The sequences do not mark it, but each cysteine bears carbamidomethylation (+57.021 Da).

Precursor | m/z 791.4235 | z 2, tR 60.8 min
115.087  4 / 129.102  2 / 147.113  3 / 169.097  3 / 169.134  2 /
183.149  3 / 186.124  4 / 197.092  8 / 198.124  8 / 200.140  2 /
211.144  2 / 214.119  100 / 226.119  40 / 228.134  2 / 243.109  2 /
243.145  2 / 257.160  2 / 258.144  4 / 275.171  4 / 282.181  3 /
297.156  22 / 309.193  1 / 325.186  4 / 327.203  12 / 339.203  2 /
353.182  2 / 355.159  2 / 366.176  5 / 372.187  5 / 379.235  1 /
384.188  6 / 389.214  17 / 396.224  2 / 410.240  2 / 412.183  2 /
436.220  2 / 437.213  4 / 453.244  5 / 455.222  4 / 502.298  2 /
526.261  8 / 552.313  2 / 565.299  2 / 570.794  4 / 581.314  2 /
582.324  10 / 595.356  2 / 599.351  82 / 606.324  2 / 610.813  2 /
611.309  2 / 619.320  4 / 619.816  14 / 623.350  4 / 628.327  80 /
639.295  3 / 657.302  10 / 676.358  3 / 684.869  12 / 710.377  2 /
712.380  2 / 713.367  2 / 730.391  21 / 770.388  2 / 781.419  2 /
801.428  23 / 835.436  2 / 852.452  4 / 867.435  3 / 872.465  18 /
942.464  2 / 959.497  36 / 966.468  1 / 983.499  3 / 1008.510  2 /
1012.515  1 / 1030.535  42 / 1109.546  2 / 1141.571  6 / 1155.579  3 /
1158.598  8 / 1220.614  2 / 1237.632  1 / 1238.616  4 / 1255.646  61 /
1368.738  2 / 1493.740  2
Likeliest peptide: VNLPQASAAMPINQK
Match confidence: 99%
Formula: C68H116N20O21S | Calculated monoisotopic mass: 1580.8345 Da | Precursor error: -1.3 ppm | Intensity explained: 91% | Residues whose order the peaks leave open: V1-N2
Fragment assignments: {"214.119": "b2", "599.351": "y5", "628.327": "y12^2+", "1255.646": "y12", "1030.535": "y10", "226.119": "internal PQ", "959.497": "y9", "801.428": "y7", "297.156": "internal PQA", "730.391": "y6", "872.465": "y8", "389.214": "y3", "619.816": "y12-NH3^2+", "327.203": "b3", "684.869": "y13^2+", "582.324": "y5-NH3", "526.261": "internal PQASAA", "1158.598": "y11", "197.092": "b2-NH3", "198.124": "internal PQ-CO", "384.188": "internal PQAS", "1141.571": "y11-NH3", "453.244": "internal NLPQ", "372.187": "y3-NH3", "1238.616": "y12-NH3", "570.794": "y11-H2O^2+", "623.350": "b6", "258.144": "y2-NH3", "325.186": "internal NLP", "186.124": "a2", "455.222": "internal PQASA", "619.320": "y12-H2O^2+", "852.452": "b9", "275.171": "y2", "983.499": "b10", "676.358": "y13-NH3^2+", "147.113": "y1", "183.149": "internal LP-CO", "228.134": "internal NL", "595.356": "a6", "606.324": "b6-NH3", "1368.738": "y13", "339.203": "internal LPQ", "257.160": "y2-H2O", "713.367": "y6-NH3", "243.109": "internal NQ", "200.140": "internal NL-CO", "835.436": "b9-NH3", "710.377": "b7", "129.102": "y1-H2O", "552.313": "b5", "410.240": "internal LPQA", "781.419": "b8", "502.298": "y4", "942.464": "y9-NH3", "211.144": "internal LP", "309.193": "b3-H2O", "1237.632": "y12-H2O", "966.468": "b10-NH3", "1012.515": "y10-H2O"}

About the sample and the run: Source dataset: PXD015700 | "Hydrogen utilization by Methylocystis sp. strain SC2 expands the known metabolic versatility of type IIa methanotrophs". The sample under study is from Methylocystis hydrogenophila. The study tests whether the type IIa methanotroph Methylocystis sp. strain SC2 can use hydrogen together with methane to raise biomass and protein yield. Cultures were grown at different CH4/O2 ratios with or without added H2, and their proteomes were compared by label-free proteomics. Sample details: strain: SC2; material: cells. The proteins were cleaved with trypsin. Instrument | Q Exactive.